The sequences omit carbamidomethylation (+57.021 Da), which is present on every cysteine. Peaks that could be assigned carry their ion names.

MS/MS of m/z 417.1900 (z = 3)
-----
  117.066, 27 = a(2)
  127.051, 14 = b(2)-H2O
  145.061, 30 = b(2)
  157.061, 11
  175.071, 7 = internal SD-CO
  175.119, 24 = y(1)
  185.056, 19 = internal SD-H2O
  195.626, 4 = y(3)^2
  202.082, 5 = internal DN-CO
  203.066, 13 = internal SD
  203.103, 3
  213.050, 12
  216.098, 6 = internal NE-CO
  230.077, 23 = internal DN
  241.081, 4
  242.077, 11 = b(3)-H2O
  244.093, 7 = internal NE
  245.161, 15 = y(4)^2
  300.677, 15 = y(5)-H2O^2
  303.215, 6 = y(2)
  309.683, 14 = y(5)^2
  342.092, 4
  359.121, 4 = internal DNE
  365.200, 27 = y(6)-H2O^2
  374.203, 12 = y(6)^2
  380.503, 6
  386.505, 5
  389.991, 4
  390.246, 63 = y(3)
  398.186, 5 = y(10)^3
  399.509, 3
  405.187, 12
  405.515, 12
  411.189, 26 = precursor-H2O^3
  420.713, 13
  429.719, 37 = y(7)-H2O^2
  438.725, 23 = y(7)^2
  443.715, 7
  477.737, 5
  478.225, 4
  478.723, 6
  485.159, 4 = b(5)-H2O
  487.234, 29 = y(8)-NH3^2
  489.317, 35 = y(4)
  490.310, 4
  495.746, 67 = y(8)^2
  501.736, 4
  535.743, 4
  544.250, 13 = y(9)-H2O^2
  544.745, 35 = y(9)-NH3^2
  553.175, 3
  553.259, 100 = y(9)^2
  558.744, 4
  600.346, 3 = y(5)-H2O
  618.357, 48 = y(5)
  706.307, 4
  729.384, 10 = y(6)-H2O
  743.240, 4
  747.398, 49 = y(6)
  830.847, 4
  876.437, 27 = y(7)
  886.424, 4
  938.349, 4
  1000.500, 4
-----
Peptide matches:
1. GSDNEEEVSKR (90%)
Modified residues: none; Formula: C48H80N16O23; Monoisotopic mass: 1248.5582 Da; Precursor mass error: -8.0 ppm; Share of listed intensity explained: 84%; Taxon: Homo sapiens; Residues whose order the peaks leave open: none

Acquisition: Origin (species): Homo sapiens. Acquired with HCD fragmentation.